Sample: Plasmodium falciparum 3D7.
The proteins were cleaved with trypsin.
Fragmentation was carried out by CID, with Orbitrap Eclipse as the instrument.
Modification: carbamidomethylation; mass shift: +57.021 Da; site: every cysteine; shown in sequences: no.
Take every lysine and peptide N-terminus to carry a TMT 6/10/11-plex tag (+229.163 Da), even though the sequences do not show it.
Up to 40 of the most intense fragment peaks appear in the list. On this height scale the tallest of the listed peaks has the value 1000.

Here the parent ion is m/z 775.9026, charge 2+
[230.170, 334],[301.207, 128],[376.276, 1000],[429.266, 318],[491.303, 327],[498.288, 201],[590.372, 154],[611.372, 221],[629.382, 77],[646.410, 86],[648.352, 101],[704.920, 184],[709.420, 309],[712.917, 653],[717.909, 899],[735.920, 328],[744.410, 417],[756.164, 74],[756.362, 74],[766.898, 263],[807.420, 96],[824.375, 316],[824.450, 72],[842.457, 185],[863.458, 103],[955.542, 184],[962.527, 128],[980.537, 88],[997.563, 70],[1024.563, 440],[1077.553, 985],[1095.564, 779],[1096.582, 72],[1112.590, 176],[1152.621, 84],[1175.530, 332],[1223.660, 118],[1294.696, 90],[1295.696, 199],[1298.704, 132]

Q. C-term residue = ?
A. The residue is lysine (K).

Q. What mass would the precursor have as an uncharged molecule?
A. It is 1549.791 Da, since (m/z − 1.00728) × 2 gives that value.

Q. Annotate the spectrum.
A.
* 376.28 = y_1
* 491.30 = y_2
* 590.37 = y_3
* 842.46 = y_5
* 955.54 = y_6
* 301.21 = b_1
* 429.27 = b_2
* 824.38 = b_5
* 1175.53 = b_8
* 709.42 = y_4-H2O
* 824.45 = y_5-H2O
* 1024.56 = y_7-H3PO4
* 1152.62 = y_8-H3PO4
* 498.29 = b_3-H3PO4
* 611.37 = b_4-H3PO4
* 863.46 = b_6-H3PO4
* 962.53 = b_7-H3PO4
* 1077.55 = b_8-H3PO4
* 766.90 = p-H2O++
* 230.17 = tag ion

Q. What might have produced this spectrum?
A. AQS[Phospho]IDHVDK
ID confidence: 99%